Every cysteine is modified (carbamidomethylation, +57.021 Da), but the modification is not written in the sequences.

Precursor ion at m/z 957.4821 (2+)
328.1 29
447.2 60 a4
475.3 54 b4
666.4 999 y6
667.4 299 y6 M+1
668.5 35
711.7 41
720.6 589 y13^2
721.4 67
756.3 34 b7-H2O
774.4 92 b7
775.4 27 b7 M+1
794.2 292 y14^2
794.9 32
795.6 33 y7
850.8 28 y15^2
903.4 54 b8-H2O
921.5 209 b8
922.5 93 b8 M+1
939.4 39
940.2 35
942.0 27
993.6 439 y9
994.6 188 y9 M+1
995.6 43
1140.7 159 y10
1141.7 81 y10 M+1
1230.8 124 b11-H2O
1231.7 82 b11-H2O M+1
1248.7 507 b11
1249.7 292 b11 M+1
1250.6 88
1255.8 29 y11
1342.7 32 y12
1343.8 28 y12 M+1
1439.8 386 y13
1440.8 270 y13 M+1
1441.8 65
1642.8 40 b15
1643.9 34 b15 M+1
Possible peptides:
1. VDIFPSDFPTEPPSLPR	firm
Modified residues: none; Elemental formula: C89H132N20O27; Theoretical neutral mass: 1912.9571 Da; Explained intensity: 92%; Cleavages seen: 10 of 16; Species: Homo sapiens; Peptide ends: one end was not made by the enzyme; Order taken from the database: V1-D2, P9-T10, P12-L15, P16-R17

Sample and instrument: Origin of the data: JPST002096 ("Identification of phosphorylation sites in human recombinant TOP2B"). The sample derives from Homo sapiens. Proteolysis: trypsin. Fragment ions were generated by CID. Fragment masses are of low resolution, good to about 0.5 m/z.